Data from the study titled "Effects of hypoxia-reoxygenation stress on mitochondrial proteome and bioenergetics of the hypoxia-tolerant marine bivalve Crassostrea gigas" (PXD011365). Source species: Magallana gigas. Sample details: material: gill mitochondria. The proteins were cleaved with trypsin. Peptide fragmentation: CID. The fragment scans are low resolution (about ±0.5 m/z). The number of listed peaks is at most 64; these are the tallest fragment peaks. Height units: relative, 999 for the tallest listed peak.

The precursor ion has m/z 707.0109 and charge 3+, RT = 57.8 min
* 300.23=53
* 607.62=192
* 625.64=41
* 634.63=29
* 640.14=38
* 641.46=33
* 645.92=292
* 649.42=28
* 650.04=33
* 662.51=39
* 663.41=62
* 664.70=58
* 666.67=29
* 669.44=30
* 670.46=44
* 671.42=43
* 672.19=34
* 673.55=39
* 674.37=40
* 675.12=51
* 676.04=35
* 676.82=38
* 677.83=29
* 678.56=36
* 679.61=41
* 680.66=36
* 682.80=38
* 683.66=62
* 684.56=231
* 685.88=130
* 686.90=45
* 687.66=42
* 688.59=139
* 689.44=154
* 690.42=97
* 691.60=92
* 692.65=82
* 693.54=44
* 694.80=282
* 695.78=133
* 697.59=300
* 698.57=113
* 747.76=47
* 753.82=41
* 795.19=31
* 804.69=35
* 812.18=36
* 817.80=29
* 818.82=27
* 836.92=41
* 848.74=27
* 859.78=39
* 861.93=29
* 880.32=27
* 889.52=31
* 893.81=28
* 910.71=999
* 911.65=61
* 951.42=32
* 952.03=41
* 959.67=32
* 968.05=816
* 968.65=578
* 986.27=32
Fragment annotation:
  300.23 b3
  607.62 y15³⁺
  645.92 y16³⁺
  861.93 y14²⁺
  880.32 y7
  910.71 y15²⁺
  968.05 y16²⁺
Candidate: ALDPDLDEIEKVM(+15.99)ETQEK - 99%
Modified residues: oxidation on M13
Calculated monoisotopic mass: 2118.0038 Da
Error: +3.3 ppm
Matched intensity: 37%
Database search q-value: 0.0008
Residues whose order the peaks leave open: A1-L2, D5-K11, V12-K18